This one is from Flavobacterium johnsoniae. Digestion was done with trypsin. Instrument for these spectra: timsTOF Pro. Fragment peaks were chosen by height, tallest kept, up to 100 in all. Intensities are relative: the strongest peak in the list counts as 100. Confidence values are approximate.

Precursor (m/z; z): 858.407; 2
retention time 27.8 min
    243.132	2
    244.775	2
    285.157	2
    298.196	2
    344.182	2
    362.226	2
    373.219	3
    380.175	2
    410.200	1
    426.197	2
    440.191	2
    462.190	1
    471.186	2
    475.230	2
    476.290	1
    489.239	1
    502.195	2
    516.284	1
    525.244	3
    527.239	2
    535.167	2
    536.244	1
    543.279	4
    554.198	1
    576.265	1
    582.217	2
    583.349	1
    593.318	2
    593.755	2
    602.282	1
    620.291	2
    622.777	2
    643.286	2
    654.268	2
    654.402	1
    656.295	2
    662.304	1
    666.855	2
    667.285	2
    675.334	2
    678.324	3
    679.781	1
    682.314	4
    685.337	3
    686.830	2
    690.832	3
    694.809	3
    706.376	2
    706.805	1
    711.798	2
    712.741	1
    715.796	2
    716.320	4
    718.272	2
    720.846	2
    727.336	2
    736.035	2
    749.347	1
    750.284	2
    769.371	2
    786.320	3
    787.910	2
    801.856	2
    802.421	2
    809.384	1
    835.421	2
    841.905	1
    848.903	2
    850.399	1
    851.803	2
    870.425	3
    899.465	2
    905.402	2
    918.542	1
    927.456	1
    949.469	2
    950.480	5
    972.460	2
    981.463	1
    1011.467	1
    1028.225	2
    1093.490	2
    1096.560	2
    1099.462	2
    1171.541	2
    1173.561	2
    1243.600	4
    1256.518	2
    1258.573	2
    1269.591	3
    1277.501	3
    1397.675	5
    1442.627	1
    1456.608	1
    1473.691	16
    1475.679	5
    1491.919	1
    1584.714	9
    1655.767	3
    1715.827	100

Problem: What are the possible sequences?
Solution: IETEFFNETENSKK [0.99]

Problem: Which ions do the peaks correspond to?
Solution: 243.132 -> b2, 344.182 -> b3, 475.230 -> y8++, 476.290 -> y4, 602.282 -> b5-H2O, 620.291 -> b5, 686.830 -> y11++, 706.376 -> y6, 749.347 -> b6-H2O, 801.856 -> y13++, 835.421 -> y7, 949.469 -> y8, 1093.490 -> b9-H2O, 1243.600 -> y10, 1473.691 -> y12, 1584.714 -> y13-H2O, 1715.827 -> parent

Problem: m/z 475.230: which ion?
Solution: The annotation at m/z 475.230 is y8++, which stands for the last 8 residues (NETENSKK), charge 2+.

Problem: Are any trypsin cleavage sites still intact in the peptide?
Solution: Yes, 1; the enzyme did not cut after K13.